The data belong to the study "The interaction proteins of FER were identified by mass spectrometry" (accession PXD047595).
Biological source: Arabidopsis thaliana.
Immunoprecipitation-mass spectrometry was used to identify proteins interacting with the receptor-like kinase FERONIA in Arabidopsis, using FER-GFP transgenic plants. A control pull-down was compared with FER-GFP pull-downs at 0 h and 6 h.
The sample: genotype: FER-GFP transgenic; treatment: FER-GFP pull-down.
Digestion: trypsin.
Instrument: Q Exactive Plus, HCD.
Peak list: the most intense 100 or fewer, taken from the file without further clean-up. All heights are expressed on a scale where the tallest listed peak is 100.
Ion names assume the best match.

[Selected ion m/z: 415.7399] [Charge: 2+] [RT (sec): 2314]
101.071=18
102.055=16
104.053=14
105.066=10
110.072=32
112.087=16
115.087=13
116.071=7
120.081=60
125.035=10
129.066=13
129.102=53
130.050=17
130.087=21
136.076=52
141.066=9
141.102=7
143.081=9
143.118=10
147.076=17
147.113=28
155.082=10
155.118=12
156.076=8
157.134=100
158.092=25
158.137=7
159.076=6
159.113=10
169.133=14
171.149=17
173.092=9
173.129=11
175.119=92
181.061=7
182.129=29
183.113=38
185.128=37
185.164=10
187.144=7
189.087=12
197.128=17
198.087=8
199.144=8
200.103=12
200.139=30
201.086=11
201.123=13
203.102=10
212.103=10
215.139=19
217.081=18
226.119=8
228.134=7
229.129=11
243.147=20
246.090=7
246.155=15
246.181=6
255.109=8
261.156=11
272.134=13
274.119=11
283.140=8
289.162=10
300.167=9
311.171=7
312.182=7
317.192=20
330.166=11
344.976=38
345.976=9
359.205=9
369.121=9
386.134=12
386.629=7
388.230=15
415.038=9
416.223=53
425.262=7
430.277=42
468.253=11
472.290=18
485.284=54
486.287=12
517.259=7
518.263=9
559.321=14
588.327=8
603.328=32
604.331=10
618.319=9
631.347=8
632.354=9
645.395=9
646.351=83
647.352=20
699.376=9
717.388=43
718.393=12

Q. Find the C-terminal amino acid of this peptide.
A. That is arginine (R).

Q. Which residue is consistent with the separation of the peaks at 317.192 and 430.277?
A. The two peaks differ by 113.085; this matches leucine or isoleucine (L/I), residue mass 113.084.

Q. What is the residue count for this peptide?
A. 8 residues in total.

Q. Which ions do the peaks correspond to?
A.
mz,ion
102.06,imm(E)
112.09,imm(R-17)
157.13,a2
158.09,y1-17
158.14,a2 isotope
175.12,y1
185.13,b2
229.13,y2-17
246.16,y2
300.17,y3-17
317.19,y3
330.17,SEL internal
430.28,y4
559.32,y5
646.35,y6
647.35,y6 isotope
699.38,y7-18
717.39,y7
718.39,y7 isotope

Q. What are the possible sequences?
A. LASELAAR 0.99